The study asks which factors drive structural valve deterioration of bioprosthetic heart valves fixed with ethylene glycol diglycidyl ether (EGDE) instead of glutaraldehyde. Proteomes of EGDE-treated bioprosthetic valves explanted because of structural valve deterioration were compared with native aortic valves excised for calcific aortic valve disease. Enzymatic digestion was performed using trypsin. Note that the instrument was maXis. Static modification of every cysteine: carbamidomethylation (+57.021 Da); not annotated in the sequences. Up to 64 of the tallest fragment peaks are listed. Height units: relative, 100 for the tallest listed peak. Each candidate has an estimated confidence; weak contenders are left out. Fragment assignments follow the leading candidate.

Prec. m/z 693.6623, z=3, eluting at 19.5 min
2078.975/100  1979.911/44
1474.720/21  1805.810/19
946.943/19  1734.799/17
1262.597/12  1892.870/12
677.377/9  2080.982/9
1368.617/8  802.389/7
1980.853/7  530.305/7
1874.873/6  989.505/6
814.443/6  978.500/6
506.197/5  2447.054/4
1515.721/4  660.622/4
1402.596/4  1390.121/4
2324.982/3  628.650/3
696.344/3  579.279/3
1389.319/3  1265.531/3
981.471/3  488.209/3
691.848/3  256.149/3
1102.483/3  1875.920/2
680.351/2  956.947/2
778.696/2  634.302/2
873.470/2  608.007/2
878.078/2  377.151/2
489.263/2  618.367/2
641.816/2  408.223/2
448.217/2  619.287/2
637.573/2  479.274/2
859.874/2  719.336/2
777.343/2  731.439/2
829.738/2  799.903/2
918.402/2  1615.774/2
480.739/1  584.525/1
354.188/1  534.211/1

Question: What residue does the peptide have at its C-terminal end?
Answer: Arginine, symbol R.

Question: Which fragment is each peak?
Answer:
internal SSAM 377.151
y8-NH3^2+ 480.739
y5 530.305
y6 677.377
y13^2+ 802.389
y7 814.443
y16^2+ 946.943
b10 1102.483
b11 1265.531
b12 1402.596
y12 1474.720
y14 1734.799
b16 1805.810
y16-H2O 1874.873
y16 1892.870
y17 1979.911
parent 2078.975

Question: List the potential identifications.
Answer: VSSAMEPDREYHFGQAVR
Match confidence: near certain, 99%
Runners-up: none in contention

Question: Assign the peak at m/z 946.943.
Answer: Assignment for m/z 946.943: y16^2+, i.e. the last 16 residues (SAMEPDREYHFGQAVR), charge 2+.

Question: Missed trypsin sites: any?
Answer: The count is 1, after R9.

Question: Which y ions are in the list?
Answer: y5, y6, y7, y12, y13, y14, y16 and y17.